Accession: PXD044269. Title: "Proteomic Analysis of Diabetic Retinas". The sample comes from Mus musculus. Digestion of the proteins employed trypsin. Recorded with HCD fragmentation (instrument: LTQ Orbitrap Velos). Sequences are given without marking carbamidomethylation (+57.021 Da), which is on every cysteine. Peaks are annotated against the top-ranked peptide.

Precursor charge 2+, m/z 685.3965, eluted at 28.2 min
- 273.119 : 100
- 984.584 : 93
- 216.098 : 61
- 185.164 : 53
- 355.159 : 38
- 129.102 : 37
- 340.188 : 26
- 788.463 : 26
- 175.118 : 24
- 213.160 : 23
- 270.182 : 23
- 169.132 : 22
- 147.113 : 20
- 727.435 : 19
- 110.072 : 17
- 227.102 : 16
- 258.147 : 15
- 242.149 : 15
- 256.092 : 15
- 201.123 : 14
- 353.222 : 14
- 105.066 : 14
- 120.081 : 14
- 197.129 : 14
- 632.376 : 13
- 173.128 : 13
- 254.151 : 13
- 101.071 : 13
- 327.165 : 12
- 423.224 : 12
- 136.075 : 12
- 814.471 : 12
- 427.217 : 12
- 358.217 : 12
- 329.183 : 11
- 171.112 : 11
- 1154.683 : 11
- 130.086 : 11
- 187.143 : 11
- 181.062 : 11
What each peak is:
| m/z | ion |
|---|---|
| 175.118 | y1 +R |
| 632.376 | y6 |
| 788.463 | y8 +GV |
| 984.584 | y10 +PV |
| 1154.683 | y12 +GL |
| 216.098 | b2 +SQ |
| 273.119 | b3 +G |
| 256.092 | b3-NH3 |
| 254.151 | int(PVG) |
| 101.071 | imm. Q |
Top hit: SQGLPVGVVLTSGR
Confidence: 0.90
Could also be: none found
PTMs: none | Molecular formula: C59H104N18O19 | Theoretical neutral mass: 1368.7725 Da | Mass error: +4.3 ppm | Explained intensity: 41% | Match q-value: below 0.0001 | Taxon: Mus musculus | Residues whose order the peaks leave open: S1-Q2, P5-V6, G7-V8, V9-G13